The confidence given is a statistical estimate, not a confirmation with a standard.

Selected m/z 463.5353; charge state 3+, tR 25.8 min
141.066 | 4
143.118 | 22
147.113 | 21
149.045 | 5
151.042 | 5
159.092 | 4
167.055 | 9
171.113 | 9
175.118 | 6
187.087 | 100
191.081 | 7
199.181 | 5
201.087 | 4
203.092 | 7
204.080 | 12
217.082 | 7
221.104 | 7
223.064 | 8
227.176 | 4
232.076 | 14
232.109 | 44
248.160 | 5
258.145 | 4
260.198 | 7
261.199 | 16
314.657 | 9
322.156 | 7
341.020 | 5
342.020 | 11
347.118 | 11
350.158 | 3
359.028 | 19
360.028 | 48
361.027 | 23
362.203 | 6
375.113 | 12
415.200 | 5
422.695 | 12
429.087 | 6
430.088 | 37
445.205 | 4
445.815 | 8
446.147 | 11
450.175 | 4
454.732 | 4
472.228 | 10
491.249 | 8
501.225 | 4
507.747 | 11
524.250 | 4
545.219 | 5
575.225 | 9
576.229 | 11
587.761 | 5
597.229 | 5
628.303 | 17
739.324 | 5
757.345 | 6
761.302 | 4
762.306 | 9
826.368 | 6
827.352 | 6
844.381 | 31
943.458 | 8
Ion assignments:
147.113  y1+
248.160  y2+
362.203  y3+
491.249  y4+
628.303  y5+
314.657  y5++
757.345  y6+
844.381  y7+
422.695  y7++
943.458  y8+
472.228  y8++
507.747  y9++
587.761  y10++
375.113  b2+
446.147  b3+
545.219  b4+
761.302  b6+
826.368  y7-H2O+
827.352  y7-NH3+
187.087  a1+
347.118  a2+
143.118  internal AV-CO
171.113  internal AV
204.080  internal C[Carbamidomethyl]A-CO
217.082  internal SE
232.076  internal C[Carbamidomethyl]A
258.145  internal AVS
159.092  imm. W
Best hit: [Formyl]-WC[Carbamidomethyl]AVSEHENTK
Confidence: 0.90
Molecular formula: C58H85N17O21S | Calculated monoisotopic mass: 1387.5827 Da | Precursor mass error: +1.0 ppm | Intensity explained: 51% | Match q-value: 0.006 | Measured neutral mass: 1387.584 Da

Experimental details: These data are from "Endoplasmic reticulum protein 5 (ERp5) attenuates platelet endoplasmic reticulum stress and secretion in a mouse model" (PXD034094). Taxon: Mus musculus. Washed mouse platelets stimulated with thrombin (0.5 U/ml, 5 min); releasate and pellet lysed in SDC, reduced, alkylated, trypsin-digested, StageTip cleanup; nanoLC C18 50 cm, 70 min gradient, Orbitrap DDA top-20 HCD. Sample details: genotype: wild type; material: platelet releasate; treatment: thrombin 0.5 U/ml; time: 5 min; sex: male. Protein cleavage by trypsin. These are HCD spectra acquired on Q Exactive HF.